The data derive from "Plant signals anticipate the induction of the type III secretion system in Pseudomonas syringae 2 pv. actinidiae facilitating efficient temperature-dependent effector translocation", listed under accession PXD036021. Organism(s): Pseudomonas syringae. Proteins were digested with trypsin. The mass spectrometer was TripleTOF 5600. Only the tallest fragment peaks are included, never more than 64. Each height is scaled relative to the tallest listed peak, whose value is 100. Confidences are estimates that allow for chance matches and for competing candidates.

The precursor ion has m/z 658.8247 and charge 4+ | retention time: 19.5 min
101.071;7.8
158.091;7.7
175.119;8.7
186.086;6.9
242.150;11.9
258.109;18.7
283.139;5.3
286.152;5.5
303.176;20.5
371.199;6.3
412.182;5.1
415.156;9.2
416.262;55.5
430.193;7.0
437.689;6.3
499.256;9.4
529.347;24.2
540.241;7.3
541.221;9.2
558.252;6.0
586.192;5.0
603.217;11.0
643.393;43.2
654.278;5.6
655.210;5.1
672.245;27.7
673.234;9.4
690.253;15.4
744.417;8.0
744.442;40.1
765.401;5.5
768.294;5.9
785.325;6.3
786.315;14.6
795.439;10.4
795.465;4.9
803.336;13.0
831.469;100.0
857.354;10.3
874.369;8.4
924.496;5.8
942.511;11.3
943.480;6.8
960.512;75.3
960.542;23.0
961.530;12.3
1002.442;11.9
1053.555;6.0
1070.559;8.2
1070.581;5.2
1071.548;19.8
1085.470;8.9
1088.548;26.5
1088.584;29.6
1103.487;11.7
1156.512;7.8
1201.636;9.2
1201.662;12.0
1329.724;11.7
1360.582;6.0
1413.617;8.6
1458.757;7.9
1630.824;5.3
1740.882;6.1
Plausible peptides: {"NANDGMSIAQTAEGALQESTNILQR": "50%", "NANDGMSLAQTAEGALQESTNILQR": "50%"}
These differ only by I and L, which have the same mass.
Measured neutral mass: 2631.270 Da
Fragment annotation under the best match: [(831.469, "y7"), (960.512, "y8"), (416.262, "y3"), (643.393, "y5"), (744.442, "y6"), (1088.584, "y9"), (672.245, "b7-H2O"), (529.347, "y4"), (303.176, "y2"), (1071.548, "y9-NH3"), (258.109, "QE internal"), (690.253, "b7"), (786.315, "b8-NH3"), (803.336, "b8"), (1201.662, "y10"), (1002.442, "b10"), (242.150, "LQ internal"), (1329.724, "y12"), (1103.487, "b11"), (942.511, "y8-H2O"), (603.217, "b6"), (857.354, "b9-NH3"), (673.234, "b7-NH3"), (415.156, "b4"), (1085.470, "b11-H2O"), (175.119, "y1"), (1413.617, "b15-H2O"), (874.369, "b9"), (1070.559, "y9-H2O"), (1458.757, "y13"), (1156.512, "b12-H2O"), (101.071, "imm. Q"), (158.091, "a2"), (430.193, "QTAE internal"), (186.086, "b2"), (943.480, "y8-NH3"), (785.325, "b8-H2O"), (1740.882, "y16-H2O"), (1360.582, "b14"), (765.401, "y14²⁺"), (286.152, "y2-NH3"), (1630.824, "y15"), (586.192, "b6-NH3")]